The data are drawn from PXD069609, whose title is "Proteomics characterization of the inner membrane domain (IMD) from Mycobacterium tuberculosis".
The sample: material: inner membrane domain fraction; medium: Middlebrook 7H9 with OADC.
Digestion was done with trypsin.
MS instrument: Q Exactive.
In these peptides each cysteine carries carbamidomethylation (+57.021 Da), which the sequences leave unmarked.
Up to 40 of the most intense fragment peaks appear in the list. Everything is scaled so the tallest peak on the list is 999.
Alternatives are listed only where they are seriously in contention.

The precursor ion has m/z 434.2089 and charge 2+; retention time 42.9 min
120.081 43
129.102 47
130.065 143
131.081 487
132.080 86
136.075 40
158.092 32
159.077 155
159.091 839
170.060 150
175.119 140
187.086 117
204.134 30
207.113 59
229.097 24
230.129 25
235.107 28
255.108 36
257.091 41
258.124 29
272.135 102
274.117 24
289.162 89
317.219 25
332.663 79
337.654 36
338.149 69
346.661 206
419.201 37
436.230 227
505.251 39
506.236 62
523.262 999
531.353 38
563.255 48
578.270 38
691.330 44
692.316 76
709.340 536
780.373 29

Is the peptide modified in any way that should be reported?
No, there is none to report.

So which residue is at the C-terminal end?
Arginine, R.

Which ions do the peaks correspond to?
* 175.12 = y1+
* 289.16 = y2+
* 436.23 = y3+
* 523.26 = y4+
* 709.34 = y5+
* 780.37 = y6+
* 159.08 = b2+
* 158.09 = y1-NH3+
* 272.14 = y2-NH3+
* 419.20 = y3-NH3+
* 505.25 = y4-H2O+
* 506.24 = y4-NH3+
* 691.33 = y5-H2O+
* 692.32 = y5-NH3+
* 346.66 = y5-NH3++
* 131.08 = a2+
* 207.11 = SF-CO internal
* 230.13 = AW-CO internal
* 235.11 = SF internal
* 258.12 = AW internal
* 274.12 = WS internal
* 120.08 = immonium F
* 159.09 = immonium W

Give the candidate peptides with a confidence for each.
SAWSFNR [confident, 99%]